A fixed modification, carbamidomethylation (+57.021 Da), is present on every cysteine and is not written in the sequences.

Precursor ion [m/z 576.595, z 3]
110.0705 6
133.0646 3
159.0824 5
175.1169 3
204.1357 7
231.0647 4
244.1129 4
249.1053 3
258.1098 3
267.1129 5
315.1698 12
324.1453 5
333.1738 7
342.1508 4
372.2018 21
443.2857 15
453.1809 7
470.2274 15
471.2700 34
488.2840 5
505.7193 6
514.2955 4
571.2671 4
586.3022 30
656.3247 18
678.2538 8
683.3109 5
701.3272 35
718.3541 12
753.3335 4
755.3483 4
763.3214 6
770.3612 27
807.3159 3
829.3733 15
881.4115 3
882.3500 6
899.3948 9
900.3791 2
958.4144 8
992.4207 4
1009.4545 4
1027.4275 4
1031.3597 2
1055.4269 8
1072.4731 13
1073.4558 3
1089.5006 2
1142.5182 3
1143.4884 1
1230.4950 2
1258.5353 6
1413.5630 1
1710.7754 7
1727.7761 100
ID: RSAGVDDQENWHEGK
Posterior probability: 0.99
Modified residues: none; Observed mass: 1726.763 Da
Assignments: {"imm. H": 110.0705, "y(2)": 204.1357, "int(QE)": 258.1098, "y(3)-18": 315.1698, "int(WH)": 324.1453, "y(3)": 333.1738, "b(4)": 372.2018, "y(4)": 470.2274, "b(5)": 471.2700, "y(8)-17^2+": 505.7193, "b(6)": 586.3022, "y(5)": 656.3247, "b(7)-18": 683.3109, "b(7)": 701.3272, "y(6)-17": 753.3335, "y(6)": 770.3612, "b(8)": 829.3733, "y(7)": 899.3948, "b(9)": 958.4144, "y(8)-18": 1009.4545, "b(10)-17": 1055.4269, "b(10)": 1072.4731, "b(11)": 1258.5353, "prec": 1727.7761}

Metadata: Protein cleavage by trypsin.